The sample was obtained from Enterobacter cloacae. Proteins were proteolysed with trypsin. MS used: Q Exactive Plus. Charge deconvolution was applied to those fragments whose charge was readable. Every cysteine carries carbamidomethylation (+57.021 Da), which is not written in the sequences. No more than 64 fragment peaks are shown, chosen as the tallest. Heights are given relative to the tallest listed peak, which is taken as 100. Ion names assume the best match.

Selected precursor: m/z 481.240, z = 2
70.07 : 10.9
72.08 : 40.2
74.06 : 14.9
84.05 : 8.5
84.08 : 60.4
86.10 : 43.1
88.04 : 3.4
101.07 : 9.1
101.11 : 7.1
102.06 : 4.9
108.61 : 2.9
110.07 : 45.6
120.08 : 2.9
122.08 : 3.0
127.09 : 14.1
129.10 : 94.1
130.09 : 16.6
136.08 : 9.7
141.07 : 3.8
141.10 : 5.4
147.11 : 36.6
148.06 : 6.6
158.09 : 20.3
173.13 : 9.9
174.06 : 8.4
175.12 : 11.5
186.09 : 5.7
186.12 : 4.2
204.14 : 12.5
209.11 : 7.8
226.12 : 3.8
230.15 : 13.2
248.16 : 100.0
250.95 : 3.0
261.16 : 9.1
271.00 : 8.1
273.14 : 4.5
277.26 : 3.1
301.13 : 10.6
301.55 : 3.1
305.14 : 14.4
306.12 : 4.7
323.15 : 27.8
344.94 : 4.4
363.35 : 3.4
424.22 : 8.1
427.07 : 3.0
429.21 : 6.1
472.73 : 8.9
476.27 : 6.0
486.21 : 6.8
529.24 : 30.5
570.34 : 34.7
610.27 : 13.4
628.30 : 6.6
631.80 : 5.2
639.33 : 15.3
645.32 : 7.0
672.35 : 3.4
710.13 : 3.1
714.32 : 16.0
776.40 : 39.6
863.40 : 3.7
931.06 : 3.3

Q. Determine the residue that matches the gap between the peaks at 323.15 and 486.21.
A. The peaks are 163.06 apart, matching tyrosine (Y) with residue mass 163.06.

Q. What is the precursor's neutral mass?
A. Result 960.465 Da; calc: (m/z − 1.00728) × 2.

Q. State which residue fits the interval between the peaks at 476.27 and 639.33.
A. Delta = 163.06; match: tyrosine (Y) (residue mass 163.06).

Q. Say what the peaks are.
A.
mz,ion
147.11,y1
248.16,y2
476.27,y4
639.33,y5
776.40,y6
424.22,y7 2+
186.09,b2
323.15,b3
486.21,b4
714.32,b6
129.10,y1-H2O
130.09,y1-NH3
230.15,y2-H2O
305.14,b3-H2O
306.12,b3-NH3
158.09,a2
472.73,p-NH3 2+
273.14,int. HY-CO
301.13,int. HY
529.24,int. HYLD
74.06,immonium T
84.08,immonium K-NH3
86.10,immonium L/I
88.04,immonium D
101.11,immonium K
110.07,immonium H
136.08,immonium Y

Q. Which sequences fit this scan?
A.
1. NAHYLDTK [high]

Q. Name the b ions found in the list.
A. b2, b3, b4 and b6.

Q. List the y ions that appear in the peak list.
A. y1, y2, y4, y5, y6 and y7.

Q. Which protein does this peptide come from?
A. GTP cyclohydrolase-2 (ribA, A0A144QF92), residues 179 to 186.